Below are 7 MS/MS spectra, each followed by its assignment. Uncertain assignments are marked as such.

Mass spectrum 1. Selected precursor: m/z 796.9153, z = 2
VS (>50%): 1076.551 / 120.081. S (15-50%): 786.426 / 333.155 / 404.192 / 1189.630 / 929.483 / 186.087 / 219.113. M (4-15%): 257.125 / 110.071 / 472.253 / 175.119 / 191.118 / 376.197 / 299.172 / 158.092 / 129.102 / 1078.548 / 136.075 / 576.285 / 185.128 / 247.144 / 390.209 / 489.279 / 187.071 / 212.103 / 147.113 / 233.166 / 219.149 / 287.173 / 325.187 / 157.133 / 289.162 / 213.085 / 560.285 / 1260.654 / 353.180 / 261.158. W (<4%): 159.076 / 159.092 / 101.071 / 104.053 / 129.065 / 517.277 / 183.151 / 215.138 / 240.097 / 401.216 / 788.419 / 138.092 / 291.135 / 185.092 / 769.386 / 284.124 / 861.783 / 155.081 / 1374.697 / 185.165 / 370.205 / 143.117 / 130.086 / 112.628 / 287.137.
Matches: {"FANAIFE[+14.0157]PLWTNR": "90%"}
Precursor mass error: +0.8 ppm
Bond coverage: 10 of 12
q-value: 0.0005
Peaks accounted for: 120.081 -> F immonium, 157.133 -> int. AI-CO, 158.092 -> y1-NH3+, 159.092 -> W immonium, 175.119 -> y1+, 185.128 -> int. AI, 186.087 -> int. AN, 191.118 -> a2+, 219.113 -> b2+, 233.166 -> int. IF-CO, 257.125 -> int. ANA, 261.158 -> int. IF, 289.162 -> y2+, 291.135 -> int. FE[+14.0157], 299.172 -> int. NAI, 333.155 -> b3+, 370.205 -> int. ANAI, 376.197 -> a4+, 390.209 -> y3+, 401.216 -> int. LWT, 404.192 -> b4+, 489.279 -> a5+, 517.277 -> b5+, 576.285 -> y4+, 786.426 -> y6+, 929.483 -> y7+, 1076.551 -> y8+, 1189.630 -> y9+

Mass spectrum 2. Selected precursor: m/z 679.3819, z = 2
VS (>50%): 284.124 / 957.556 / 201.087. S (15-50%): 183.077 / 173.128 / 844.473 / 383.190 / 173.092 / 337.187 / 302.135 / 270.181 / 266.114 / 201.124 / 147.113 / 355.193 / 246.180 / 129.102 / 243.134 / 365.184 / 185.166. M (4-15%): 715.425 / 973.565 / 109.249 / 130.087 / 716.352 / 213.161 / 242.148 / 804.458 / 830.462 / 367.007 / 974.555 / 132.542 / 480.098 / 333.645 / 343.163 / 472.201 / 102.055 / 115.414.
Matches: none found

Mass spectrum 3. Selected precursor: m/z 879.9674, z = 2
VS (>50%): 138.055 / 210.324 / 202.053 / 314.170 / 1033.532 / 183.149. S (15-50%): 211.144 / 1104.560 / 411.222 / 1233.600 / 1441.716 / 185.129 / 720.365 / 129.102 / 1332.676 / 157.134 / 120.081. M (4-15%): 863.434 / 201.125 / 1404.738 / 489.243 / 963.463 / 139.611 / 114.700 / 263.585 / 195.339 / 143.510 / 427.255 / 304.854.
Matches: {"ALEIVEAGIEEVW[+31.9898]IR": "85%"}
Precursor mass error: +0.2 ppm
Bond coverage: 7 of 14
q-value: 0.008
Peaks accounted for: 157.134 -> a2+, 185.129 -> b2+, 314.170 -> b3+, 427.255 -> b4+, 489.243 -> y3-NH3+, 863.434 -> y6+, 1033.532 -> y8+, 1104.560 -> y9+, 1233.600 -> y10+, 1332.676 -> y11+

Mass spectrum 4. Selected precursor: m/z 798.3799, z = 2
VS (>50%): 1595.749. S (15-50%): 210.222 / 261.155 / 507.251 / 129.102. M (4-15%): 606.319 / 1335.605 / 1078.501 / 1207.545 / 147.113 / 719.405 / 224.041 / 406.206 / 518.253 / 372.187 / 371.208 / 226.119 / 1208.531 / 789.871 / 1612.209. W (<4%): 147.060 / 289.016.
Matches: {"MEQN[+0.9840]KC[+71.0371]ALVTGSSR": "70%", "MEQ[+0.9840]NKC[+71.0371]ALVTGSSR": "15%"}
Peaks accounted for for the leading candidate: 406.206 -> y4+, 507.251 -> y5+, 606.319 -> y6+, 719.405 -> y7+, 789.871 -> parent-NH3++, 1595.749 -> parent+

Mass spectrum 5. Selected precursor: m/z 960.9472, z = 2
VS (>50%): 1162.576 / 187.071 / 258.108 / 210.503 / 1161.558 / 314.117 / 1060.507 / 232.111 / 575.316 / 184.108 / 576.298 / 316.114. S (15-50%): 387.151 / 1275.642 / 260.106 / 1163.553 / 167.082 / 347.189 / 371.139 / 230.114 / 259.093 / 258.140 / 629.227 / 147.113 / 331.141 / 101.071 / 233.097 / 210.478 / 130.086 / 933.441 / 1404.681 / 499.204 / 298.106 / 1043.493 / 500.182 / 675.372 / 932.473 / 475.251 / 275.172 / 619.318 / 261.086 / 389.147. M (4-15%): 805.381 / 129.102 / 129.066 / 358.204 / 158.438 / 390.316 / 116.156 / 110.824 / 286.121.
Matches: {"QMAGEEITQEEVTQAQ[+0.9840]K": "55%", "QMAGEEITQEEVTQ[+0.9840]AQK": "25%"}
Peaks accounted for for the leading candidate: 101.071 -> a1+, 129.066 -> int. AG, 129.102 -> y1-H2O+, 130.086 -> y1-NH3+, 147.113 -> y1+, 187.071 -> int. GE, 230.114 -> int. TQ, 232.111 -> a2+, 258.108 -> int. QE, 259.093 -> int. EE, 260.106 -> b2+, 298.106 -> int. GEE-H2O, 314.117 -> b3-NH3+, 316.114 -> int. GEE, 331.141 -> b3+, 347.189 -> y3+, 371.139 -> b4-NH3+, 387.151 -> int. QEE, 389.147 -> int. MAGE, 475.251 -> y4+, 499.204 -> b5-H2O+, 500.182 -> b5-NH3+, 576.298 -> y5+, 629.227 -> b6-NH3+, 675.372 -> y6+, 933.441 -> y8+, 1043.493 -> y9-H2O+, 1162.576 -> y10+, 1275.642 -> y11+, 1404.681 -> y12+

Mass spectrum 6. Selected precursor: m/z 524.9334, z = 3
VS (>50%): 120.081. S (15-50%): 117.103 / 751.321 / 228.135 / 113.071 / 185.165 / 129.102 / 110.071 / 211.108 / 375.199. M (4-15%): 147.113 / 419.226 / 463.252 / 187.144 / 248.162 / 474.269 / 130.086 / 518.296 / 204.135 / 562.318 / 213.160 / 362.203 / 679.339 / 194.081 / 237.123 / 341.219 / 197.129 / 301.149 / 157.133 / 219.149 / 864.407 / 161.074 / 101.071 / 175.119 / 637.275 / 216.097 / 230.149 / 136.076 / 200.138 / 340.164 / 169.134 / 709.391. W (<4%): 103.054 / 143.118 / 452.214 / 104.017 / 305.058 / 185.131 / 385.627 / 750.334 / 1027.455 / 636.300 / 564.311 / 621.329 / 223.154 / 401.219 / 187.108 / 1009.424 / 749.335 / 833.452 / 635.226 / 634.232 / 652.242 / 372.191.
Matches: {"VQLVGDDLFVTNTK and an aluminium ion in place of three protons (+23.958 Da), position not fixed by the fragments": "90%"}
Peaks accounted for: 101.071 -> Q immonium, 120.081 -> F immonium, 129.102 -> y1-H2O+, 130.086 -> y1-NH3+, 147.113 -> y1+, 185.165 -> int. LV-CO, 200.138 -> a2+, 211.108 -> b2-NH3+, 213.160 -> int. LV, 216.097 -> int. TN, 228.135 -> b2+, 230.149 -> y2-H2O+, 248.162 -> y2+, 341.219 -> b3+, 362.203 -> y3+, 463.252 -> y4+, 562.318 -> y5+, 636.300 -> b6+, 709.391 -> y6+, 751.321 -> b7+, 864.407 -> b8+

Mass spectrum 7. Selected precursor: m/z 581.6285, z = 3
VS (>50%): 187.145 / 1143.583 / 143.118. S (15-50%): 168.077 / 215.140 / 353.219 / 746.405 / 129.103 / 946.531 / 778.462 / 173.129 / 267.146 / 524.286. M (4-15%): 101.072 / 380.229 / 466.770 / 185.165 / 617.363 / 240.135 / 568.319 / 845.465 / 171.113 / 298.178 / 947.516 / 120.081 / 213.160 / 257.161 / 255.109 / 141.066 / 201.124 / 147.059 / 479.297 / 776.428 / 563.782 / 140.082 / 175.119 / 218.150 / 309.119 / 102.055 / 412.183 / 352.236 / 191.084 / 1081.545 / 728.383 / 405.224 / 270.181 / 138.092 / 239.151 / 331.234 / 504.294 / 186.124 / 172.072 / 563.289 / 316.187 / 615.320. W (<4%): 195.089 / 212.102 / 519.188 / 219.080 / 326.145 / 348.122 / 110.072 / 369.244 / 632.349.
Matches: {"AVNGTAFC[+71.0371]EPIGHVQK as its M+1 isotope": "55%"}
Peaks accounted for: 101.072 -> Q immonium, 102.055 -> E immonium, 110.072 -> H immonium, 120.081 -> F immonium, 129.103 -> y1-H2O+, 138.092 -> y2++, 143.118 -> a2+, 171.113 -> b2+, 257.161 -> a3+, 267.146 -> b3-H2O+, 568.319 -> y5+, 778.462 -> y7+, 1081.545 -> y9+

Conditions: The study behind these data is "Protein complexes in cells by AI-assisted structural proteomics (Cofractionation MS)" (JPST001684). Sample from Bacillus subtilis subsp. subtilis str. 168. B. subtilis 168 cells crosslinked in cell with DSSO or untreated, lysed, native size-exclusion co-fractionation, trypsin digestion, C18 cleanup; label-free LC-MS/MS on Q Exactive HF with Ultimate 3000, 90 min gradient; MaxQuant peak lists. Enzymatic digestion was performed using trypsin.